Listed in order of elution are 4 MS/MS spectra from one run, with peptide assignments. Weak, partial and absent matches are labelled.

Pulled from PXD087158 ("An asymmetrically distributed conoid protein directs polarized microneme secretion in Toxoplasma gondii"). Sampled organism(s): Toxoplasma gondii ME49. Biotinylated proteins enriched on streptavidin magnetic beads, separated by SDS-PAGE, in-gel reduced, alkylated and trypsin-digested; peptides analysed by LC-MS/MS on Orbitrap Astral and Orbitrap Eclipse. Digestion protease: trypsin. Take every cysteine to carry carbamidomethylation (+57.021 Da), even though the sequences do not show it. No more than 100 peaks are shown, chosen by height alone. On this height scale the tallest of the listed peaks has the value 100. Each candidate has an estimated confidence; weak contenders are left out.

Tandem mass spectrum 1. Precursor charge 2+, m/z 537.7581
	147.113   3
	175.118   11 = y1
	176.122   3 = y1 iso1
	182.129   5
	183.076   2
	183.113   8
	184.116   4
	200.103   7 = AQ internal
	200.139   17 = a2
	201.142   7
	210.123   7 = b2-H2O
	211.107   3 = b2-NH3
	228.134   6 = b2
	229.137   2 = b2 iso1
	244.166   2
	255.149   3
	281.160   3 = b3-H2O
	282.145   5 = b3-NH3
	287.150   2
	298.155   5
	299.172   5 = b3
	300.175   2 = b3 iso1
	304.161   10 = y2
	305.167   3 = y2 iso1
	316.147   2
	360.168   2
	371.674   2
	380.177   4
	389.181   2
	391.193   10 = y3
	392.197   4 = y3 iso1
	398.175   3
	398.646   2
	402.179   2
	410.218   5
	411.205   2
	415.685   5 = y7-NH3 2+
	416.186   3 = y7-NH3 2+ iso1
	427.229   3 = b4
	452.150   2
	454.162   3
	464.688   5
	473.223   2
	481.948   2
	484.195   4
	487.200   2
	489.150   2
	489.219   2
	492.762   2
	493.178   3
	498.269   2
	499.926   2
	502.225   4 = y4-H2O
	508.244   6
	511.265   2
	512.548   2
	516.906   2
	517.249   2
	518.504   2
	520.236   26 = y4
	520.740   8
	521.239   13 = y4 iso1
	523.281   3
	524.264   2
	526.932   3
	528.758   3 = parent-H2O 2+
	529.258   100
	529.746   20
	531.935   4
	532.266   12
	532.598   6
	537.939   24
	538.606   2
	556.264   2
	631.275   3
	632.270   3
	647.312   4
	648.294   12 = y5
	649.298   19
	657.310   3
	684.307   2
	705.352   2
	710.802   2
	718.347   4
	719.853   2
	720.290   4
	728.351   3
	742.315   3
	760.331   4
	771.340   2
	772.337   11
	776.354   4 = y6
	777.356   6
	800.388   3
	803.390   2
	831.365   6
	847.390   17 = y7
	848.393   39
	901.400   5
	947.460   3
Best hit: QVAQQESER (high, 90%)
Matched intensity: 30%; Order not fixed by the main ion series: Q1-V2

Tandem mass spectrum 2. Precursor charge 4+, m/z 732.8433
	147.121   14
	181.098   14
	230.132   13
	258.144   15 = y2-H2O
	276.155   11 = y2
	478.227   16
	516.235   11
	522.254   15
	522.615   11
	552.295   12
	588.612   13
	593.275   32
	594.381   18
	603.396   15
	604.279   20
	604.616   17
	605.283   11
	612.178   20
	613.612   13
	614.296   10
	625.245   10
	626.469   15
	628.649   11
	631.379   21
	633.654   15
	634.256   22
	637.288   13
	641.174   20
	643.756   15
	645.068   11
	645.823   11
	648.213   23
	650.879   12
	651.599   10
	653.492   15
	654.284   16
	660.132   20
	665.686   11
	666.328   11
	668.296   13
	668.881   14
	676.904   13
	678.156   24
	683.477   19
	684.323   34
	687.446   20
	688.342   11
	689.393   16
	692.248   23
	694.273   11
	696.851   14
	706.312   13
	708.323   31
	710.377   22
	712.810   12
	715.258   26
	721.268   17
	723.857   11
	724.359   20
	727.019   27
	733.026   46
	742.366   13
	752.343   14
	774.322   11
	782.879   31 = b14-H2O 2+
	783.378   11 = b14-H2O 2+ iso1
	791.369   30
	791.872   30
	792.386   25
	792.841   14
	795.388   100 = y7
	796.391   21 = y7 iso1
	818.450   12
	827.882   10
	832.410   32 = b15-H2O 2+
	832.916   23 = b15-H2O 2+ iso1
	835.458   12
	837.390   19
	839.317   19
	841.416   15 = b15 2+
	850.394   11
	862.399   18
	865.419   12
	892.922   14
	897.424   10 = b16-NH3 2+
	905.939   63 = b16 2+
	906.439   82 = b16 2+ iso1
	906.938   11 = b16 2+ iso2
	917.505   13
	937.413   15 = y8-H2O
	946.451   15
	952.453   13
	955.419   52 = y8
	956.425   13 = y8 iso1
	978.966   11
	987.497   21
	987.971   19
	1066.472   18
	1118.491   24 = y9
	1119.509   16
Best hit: TKPNCFVVHHFAGSVEYCSDGFLEK (low, 60%)

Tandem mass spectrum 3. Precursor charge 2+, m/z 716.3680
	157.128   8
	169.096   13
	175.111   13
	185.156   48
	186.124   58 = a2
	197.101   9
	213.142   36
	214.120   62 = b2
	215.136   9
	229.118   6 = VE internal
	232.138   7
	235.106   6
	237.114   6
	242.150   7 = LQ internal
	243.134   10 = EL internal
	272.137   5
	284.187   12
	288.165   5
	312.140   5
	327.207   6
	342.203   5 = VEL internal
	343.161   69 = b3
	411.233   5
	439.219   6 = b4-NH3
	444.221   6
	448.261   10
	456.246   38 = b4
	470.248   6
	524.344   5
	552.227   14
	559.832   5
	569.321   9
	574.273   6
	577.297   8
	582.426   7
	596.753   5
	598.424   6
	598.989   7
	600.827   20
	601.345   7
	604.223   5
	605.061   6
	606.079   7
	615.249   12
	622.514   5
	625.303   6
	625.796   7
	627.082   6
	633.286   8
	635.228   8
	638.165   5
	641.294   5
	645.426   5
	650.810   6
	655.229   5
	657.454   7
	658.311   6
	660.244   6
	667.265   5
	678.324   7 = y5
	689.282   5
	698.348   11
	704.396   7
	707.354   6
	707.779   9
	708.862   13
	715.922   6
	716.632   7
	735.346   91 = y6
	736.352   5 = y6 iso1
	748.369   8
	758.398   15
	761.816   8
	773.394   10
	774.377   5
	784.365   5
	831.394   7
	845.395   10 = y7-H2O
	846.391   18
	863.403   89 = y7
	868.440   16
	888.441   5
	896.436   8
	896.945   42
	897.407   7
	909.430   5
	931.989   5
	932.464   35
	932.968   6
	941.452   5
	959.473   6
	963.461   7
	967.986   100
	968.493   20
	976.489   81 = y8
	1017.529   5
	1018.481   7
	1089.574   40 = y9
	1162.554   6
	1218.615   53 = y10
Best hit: NVELLQGTECLR (very high, 99%)
Matched intensity: 43%; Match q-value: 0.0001; Source protein: RNA recognition motif 2 protein (TGME49_313910, S8EXT8); Order not fixed by the main ion series: N1-V2, T8-R12

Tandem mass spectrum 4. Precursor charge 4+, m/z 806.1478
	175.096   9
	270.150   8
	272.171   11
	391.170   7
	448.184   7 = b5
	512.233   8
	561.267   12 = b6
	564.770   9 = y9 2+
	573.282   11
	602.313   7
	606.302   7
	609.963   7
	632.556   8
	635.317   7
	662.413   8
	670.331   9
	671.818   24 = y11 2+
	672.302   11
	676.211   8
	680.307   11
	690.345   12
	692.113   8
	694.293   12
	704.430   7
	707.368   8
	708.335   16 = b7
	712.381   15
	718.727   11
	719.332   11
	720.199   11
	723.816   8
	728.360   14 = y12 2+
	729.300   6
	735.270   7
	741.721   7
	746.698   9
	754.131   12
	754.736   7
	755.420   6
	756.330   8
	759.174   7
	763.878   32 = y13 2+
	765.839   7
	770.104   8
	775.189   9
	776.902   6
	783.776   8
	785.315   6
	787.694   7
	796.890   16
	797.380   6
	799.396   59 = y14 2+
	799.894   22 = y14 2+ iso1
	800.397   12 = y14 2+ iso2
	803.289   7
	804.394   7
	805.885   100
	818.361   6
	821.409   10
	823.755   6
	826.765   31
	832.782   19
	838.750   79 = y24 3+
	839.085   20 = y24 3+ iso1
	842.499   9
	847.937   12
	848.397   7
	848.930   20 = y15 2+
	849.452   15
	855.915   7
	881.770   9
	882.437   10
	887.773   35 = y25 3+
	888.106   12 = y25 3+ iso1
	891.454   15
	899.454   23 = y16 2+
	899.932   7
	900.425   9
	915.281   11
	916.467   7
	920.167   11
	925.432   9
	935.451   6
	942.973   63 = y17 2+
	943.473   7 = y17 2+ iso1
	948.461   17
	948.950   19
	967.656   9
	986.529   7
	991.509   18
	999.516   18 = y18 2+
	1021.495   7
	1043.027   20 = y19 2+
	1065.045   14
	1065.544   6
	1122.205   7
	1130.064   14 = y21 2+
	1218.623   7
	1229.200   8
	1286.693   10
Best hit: AGDGFLFPGTSSSLSTVAALVDCSQSHRPTR (high, 90%)
Matched intensity: 38%; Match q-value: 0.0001; Source protein: Not1 N-terminal domain, CCR4-Not complex component protein (TGME49_233020, A0A125YXV6); Order not fixed by the main ion series: A1-F5, P8-T10, V21-D22, C23-R31